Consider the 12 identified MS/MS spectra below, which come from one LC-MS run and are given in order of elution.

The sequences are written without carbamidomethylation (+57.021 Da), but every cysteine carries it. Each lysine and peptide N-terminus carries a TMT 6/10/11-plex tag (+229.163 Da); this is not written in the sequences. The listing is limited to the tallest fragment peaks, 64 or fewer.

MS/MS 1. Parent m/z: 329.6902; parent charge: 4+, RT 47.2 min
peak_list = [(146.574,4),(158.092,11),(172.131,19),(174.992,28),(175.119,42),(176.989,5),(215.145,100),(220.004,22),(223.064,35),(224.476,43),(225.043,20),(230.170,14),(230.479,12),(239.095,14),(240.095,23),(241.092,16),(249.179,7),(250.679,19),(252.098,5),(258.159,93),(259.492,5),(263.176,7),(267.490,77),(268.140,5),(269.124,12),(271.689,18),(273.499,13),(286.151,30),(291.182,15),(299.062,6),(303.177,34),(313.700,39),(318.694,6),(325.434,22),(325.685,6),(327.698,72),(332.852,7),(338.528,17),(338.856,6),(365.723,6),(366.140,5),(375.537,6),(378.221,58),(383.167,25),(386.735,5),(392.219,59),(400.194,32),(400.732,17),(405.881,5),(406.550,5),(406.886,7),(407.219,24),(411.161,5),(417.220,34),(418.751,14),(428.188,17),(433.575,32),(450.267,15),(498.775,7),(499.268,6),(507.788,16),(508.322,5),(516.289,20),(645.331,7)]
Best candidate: RREEVNQR
Match probability: 0.99
Close rivals: nothing close
Mods: only the fixed ones | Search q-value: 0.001
Peak identities:
ion	m/z
y1	175.119
y2	303.177
y3	417.220
y4	516.289
y5	645.331
b2^2+	271.689
b3^3+	224.476
b4^2+	400.732
b4^3+	267.490
b5^2+	450.267
b6^3+	338.528
y1-NH3	158.092
y2-NH3	286.151
y3-NH3	400.194
b2-NH3^2+	263.176
b3-NH3^2+	327.698
b4-NH3^2+	392.219
b6-NH3^2+	498.775
parent-NH3^4+	325.434
cleaved tag	230.170
parent-NH3^4+ iso1	325.685

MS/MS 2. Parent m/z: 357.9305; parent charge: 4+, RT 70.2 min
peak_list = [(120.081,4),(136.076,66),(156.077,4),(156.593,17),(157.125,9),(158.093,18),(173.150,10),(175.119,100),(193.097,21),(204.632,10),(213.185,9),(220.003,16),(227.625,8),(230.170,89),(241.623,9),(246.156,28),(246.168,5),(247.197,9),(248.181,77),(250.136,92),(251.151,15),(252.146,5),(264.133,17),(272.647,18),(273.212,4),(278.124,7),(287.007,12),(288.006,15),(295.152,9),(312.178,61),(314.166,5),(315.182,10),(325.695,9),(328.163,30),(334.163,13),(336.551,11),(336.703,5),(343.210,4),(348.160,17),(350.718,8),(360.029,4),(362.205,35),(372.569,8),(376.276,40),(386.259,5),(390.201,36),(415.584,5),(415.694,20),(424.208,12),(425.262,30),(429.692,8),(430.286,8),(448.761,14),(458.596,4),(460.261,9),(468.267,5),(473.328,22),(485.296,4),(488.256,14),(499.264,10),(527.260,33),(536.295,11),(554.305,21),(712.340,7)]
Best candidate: CHQGYELHR
Match probability: 0.99
Close rivals: nothing close
Mods: only the fixed ones | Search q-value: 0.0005
Peak identities:
ion	m/z
y1	175.119
y2	312.178
y2^2+	156.593
y3	425.262
y4	554.305
b1	390.201
b2	527.260
b2^2+	264.133
b3^2+	328.163
b4	712.340
y1-NH3	158.093
y2-NH3	295.152
y4-H2O	536.295
b4-NH3^2+	348.160
b5-NH3^2+	429.692
a1	362.205
a2	499.264
int LH	251.151
imm. Y	136.076
cleaved tag	230.170

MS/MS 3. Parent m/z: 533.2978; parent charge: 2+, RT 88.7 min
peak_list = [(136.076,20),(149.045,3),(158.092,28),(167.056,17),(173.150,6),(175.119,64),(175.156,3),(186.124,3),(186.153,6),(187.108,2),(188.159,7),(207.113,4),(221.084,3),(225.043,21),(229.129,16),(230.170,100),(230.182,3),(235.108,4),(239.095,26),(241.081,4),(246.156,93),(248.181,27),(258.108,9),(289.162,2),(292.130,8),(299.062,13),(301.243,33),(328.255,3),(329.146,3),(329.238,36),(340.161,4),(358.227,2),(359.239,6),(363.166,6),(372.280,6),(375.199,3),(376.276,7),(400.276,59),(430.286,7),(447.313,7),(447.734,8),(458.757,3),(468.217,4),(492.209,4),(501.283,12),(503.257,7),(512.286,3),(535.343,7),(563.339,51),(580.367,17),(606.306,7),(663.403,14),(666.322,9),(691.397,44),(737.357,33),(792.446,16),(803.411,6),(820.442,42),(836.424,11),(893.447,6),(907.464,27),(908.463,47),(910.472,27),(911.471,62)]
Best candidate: VAYQEAR
Match probability: 0.99
Close rivals: nothing close
Mods: only the fixed ones | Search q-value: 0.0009
Peak identities:
ion	m/z
y1	175.119
y2	246.156
y3	375.199
y4	503.257
y5	666.322
y6	737.357
b1	329.238
b2	400.276
b3	563.339
b4	691.397
b5	820.442
y1-NH3	158.092
y2-NH3	229.129
b5-NH3	803.411
a1	301.243
a2	372.280
a3	535.343
a4	663.403
a5	792.446
int AY-CO	207.113
int AY	235.108
int QE	258.108
int YQ	292.130
int QEA	329.146
int AYQ	363.166
int AYQE	492.209
imm. Y	136.076
cleaved tag	230.170

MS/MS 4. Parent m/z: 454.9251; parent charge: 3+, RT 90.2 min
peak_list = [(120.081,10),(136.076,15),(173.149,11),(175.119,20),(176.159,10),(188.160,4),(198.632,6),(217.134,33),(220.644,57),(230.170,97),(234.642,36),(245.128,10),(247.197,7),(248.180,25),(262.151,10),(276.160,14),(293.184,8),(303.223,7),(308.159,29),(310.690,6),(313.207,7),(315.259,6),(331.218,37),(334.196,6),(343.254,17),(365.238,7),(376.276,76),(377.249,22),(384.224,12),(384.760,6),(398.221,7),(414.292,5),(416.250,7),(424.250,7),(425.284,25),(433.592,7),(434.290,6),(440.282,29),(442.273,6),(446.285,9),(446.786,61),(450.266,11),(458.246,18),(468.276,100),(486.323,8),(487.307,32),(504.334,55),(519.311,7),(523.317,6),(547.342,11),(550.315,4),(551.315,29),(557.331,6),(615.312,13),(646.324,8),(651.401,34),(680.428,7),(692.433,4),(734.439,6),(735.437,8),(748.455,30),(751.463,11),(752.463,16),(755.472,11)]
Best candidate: THM(+15.99)PFQK
Match probability: 0.99
Close rivals: nothing close
Mods: oxidation on M3 | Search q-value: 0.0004
Peak identities:
ion	m/z
y1	376.276
y2	504.334
y3	651.401
y4	748.455
b1	331.218
b2	468.276
b2^2+	234.642
b3	615.312
b3^2+	308.159
y2-H2O	486.323
y2-NH3	487.307
b2-H2O	450.266
b3-CH4SO	551.315
a1	303.223
a2	440.282
parent-CH4SO^3+	433.592
int PF-CO	217.134
int PF	245.128
imm. F	120.081
cleaved tag	230.170

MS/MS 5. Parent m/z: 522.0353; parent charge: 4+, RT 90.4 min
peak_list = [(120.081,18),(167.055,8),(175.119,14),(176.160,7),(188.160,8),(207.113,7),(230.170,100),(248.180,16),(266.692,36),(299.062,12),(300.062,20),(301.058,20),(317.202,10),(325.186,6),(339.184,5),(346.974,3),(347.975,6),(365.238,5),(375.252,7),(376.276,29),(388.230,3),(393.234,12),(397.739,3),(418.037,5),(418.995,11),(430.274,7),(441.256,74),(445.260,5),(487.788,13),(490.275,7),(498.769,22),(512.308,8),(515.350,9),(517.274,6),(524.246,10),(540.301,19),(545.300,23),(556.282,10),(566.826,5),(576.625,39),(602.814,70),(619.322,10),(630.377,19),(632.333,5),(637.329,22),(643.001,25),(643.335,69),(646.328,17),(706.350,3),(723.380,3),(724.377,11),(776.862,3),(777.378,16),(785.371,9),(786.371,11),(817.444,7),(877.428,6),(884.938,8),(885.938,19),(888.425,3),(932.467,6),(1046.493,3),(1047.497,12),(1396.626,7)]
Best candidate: SQGKDDDSFDRK
Match probability: 0.99
Close rivals: nothing close
Mods: only the fixed ones | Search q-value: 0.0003
Peak identities:
ion	m/z
y1	376.276
y2^2+	266.692
y4^2+	397.739
y5^2+	441.256
y6^2+	498.769
y7^2+	556.282
b1	317.202
b2	445.260
b4^2+	430.274
b5^2+	487.788
b6^2+	545.300
b7^2+	602.814
b8^2+	646.328
b10^2+	777.378
y2-NH3	515.350
y3-NH3	630.377
b8-H2O^2+	637.329
imm. F	120.081
cleaved tag	230.170

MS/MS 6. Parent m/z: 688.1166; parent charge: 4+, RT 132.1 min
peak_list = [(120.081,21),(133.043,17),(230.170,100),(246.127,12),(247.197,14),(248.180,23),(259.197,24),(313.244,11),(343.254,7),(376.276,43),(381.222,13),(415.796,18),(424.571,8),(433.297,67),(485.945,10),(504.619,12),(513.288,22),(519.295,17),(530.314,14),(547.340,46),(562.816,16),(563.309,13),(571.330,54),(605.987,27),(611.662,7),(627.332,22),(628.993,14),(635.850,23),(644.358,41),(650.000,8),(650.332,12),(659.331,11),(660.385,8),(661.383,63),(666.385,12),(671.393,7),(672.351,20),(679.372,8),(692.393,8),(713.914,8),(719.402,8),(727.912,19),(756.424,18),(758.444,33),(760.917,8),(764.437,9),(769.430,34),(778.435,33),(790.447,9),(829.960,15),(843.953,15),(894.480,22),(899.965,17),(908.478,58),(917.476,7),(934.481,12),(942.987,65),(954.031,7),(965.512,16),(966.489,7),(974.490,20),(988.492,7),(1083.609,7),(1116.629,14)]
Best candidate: IIREREDEIATMECINNGK
Match probability: 0.99
Close rivals: nothing close
Mods: only the fixed ones | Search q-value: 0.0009
Peak identities:
ion	m/z
y1	376.276
y2	433.297
y3	547.340
y4	661.383
b1	343.254
b7^2+	571.330
b7^3+	381.222
b8^2+	635.850
b9^2+	692.393
b10^2+	727.912
b11^2+	778.435
b11^3+	519.295
b12^2+	843.953
b13^2+	908.478
b13^3+	605.987
b14^2+	988.492
b14^3+	659.331
y3-NH3	530.314
y4-NH3	644.358
y6-NH3	917.476
b7-NH3^2+	562.816
b8-NH3^2+	627.332
b10-NH3^2+	719.402
b11-H2O^2+	769.430
b13-NH3^2+	899.965
imm. C(cam)	133.043
cleaved tag	230.170

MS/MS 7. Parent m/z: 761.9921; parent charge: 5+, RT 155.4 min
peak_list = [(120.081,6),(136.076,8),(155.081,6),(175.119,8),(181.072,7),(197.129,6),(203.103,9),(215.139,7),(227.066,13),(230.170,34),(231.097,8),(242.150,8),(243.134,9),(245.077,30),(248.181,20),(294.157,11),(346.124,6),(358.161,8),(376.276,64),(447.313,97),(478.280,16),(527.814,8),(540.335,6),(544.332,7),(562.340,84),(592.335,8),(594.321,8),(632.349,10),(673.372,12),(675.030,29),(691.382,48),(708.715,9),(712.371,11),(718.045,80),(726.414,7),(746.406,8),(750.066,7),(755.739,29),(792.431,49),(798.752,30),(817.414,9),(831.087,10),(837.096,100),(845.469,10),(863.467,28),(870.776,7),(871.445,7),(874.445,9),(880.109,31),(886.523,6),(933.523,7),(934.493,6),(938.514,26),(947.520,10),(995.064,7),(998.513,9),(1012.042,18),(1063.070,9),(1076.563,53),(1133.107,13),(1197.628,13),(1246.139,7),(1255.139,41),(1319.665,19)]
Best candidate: RALEQQVEEM(+15.99)RTQLEELEDELQATEDAK
Match probability: 0.90
Close rivals: nothing close
Mods: oxidation on M10 | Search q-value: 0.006
Peak identities:
ion	m/z
y1	376.276
y2	447.313
y3	562.340
y4	691.382
y5	792.431
y6	863.467
b6^2+	478.280
b7^2+	527.814
b8^2+	592.335
y3-H2O	544.332
y4-H2O	673.372
int TED	346.124
int VEE	358.161
cleaved tag	230.170

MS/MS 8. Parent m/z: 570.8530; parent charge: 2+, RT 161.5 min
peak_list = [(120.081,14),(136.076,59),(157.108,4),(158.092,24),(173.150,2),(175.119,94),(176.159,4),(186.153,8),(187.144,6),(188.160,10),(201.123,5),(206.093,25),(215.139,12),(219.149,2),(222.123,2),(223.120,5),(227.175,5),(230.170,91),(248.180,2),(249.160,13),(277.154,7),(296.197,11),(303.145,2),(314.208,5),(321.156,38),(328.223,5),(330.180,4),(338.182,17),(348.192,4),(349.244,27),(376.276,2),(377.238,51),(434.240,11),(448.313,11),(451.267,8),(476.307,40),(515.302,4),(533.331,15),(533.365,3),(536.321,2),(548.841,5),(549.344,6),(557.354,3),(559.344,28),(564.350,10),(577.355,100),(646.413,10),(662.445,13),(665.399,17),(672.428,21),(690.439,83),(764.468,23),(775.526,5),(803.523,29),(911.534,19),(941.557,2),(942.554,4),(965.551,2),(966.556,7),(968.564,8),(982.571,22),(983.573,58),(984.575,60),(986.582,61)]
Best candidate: FVTLLYR
Match probability: 0.99
Close rivals: nothing close
Mods: only the fixed ones | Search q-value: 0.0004
Peak identities:
ion	m/z
y1	175.119
y2	338.182
y3	451.267
y4	564.350
y5	665.399
y6	764.468
b1	377.238
b2	476.307
b3	577.355
b4	690.439
b5	803.523
y1-H2O	157.108
y1-NH3	158.092
y2-NH3	321.156
y3-NH3	434.240
b3-H2O	559.344
b4-H2O	672.428
a1	349.244
a2	448.313
a4	662.445
a5	775.526
int TL-CO	187.144
int VT	201.123
int TL	215.139
int LL	227.175
int LY-CO	249.160
int LY	277.154
int VTL-H2O	296.197
int VTL	314.208
int TLL	328.223
imm. F	120.081
imm. Y	136.076
cleaved tag	230.170

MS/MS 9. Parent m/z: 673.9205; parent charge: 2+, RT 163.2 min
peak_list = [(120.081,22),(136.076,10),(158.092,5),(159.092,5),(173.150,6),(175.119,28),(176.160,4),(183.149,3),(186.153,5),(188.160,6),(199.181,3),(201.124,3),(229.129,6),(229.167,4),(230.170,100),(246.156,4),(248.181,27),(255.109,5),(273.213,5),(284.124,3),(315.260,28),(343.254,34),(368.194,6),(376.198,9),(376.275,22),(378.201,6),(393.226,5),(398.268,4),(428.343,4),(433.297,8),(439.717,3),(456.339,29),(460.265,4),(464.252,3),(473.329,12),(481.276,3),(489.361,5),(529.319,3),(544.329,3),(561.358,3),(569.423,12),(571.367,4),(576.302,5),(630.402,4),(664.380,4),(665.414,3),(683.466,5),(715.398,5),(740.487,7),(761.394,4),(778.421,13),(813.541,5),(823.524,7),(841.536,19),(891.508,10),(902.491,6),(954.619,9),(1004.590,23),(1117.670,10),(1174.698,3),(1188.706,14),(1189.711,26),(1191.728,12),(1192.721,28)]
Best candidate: ILINGTIFAR
Match probability: 0.99
Close rivals: nothing close
Mods: only the fixed ones | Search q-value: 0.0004
Peak identities:
ion	m/z
y1	175.119
y2	246.156
y3	393.226
y6	664.380
y7	778.421
y8	891.508
y9	1004.590
b1	343.254
b2	456.339
b3	569.423
b4	683.466
b5	740.487
b6	841.536
b7	954.619
y1-NH3	158.092
y2-NH3	229.129
y3-NH3	376.198
y7-NH3	761.394
b6-H2O	823.524
a1	315.260
a2	428.343
a6	813.541
parent-NH3^2+	665.414
imm. F	120.081
cleaved tag	230.170

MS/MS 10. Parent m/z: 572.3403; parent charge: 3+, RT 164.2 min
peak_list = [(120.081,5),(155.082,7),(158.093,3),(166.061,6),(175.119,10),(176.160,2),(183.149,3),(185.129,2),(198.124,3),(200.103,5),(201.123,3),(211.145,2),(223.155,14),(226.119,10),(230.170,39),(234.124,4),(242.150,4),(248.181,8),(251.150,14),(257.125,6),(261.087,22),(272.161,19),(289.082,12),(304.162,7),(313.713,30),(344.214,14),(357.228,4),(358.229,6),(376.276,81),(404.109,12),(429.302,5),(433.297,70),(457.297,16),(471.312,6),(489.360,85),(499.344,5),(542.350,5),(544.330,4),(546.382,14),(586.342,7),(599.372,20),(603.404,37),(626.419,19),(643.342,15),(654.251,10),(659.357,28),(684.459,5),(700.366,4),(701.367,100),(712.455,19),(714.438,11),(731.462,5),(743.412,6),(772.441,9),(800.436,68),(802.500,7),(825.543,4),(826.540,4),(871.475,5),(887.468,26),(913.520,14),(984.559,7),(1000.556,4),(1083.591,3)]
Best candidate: NIEDVIAQGIGK
Match probability: 0.99
Close rivals: nothing close
Mods: only the fixed ones | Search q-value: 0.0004
Peak identities:
ion	m/z
y1	376.276
y2	433.297
y3	546.382
y4	603.404
y5	731.462
y6	802.500
b1	344.214
b2	457.297
b3	586.342
b4	701.367
b5	800.436
b6	913.520
b7	984.559
y5-NH3	714.438
a2	429.302
a5	772.441
int IA	185.129
int AQ	200.103
int AQG	257.125
cleaved tag	230.170

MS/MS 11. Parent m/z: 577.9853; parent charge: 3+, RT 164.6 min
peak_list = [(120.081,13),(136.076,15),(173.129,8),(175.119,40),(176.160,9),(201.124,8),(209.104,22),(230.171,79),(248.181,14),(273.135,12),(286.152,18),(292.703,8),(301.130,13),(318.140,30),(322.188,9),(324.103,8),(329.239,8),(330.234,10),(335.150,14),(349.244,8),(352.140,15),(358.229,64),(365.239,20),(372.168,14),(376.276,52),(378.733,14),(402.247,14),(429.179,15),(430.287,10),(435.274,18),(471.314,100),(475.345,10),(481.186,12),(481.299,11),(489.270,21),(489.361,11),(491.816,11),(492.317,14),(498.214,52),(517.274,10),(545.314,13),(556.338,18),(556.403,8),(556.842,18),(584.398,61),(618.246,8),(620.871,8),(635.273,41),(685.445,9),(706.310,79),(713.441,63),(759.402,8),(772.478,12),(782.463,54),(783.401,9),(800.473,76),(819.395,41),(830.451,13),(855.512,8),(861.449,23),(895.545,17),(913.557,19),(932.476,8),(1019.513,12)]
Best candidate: QLLESLLAHYCR
Match probability: 0.99
Close rivals: nothing close
Mods: only the fixed ones | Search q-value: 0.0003
Peak identities:
ion	m/z
y1	175.119
y2	335.150
y3	498.214
y4	635.273
y4^2+	318.140
y5	706.310
y6	819.395
y7	932.476
y8	1019.513
b1	358.229
b2	471.314
b3	584.398
b4	713.441
b5	800.473
b6	913.557
y3-NH3	481.186
y4-NH3	618.246
b5-H2O	782.463
b6-H2O	895.545
a1	330.234
a3	556.403
a4	685.445
a5	772.478
int SL-CO	173.129
int SL	201.124
int AH	209.104
int HY-CO	273.135
int HY	301.130
int LAH	322.188
int YC	324.103
int AHY	372.168
int LLAH	435.274
imm. Y	136.076
cleaved tag	230.171

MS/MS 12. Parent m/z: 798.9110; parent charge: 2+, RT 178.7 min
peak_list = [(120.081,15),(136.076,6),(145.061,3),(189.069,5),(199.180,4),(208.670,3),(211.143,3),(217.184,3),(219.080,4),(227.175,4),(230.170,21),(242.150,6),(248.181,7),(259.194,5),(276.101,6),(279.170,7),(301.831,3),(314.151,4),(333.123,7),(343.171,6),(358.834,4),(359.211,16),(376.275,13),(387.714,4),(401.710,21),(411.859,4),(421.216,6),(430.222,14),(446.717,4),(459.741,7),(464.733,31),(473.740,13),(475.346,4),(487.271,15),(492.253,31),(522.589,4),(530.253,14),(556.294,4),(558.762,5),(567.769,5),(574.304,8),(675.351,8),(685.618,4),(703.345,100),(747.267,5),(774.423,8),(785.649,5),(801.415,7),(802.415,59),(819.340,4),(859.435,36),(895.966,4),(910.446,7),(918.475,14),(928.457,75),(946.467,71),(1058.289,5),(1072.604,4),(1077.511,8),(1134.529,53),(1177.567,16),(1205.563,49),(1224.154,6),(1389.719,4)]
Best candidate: EQSEVGSMGALLF
Match probability: 0.99
Close rivals: nothing close
Mods: only the fixed ones | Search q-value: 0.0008
Peak identities:
ion	m/z
y2	279.170
b1	359.211
b2	487.271
b3	574.304
b4	703.345
b5	802.415
b6	859.435
b7	946.467
b8	1077.511
b9	1134.529
b10	1205.563
b3-H2O	556.294
b7-H2O	928.457
a4	675.351
a5	774.423
a7	918.475
a10	1177.567
int GS	145.061
int MG	189.069
int LL-CO	199.180
int SM	219.080
int LL	227.175
int GAL	242.150
int GSM	276.101
int GSMG	333.123
imm. F	120.081
cleaved tag	230.170

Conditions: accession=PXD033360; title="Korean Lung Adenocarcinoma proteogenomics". Sampled organism(s): Homo sapiens. Recorded for this sample: material: lung tissue; clinical group: never-smoker lung adenocarcinoma without EGFR or ALK alteration; extract: tryptic peptides, high-pH reversed-phase fraction, global proteome; fraction: 8. Digestion: trypsin. Instrument = Q Exactive; fragmentation = HCD.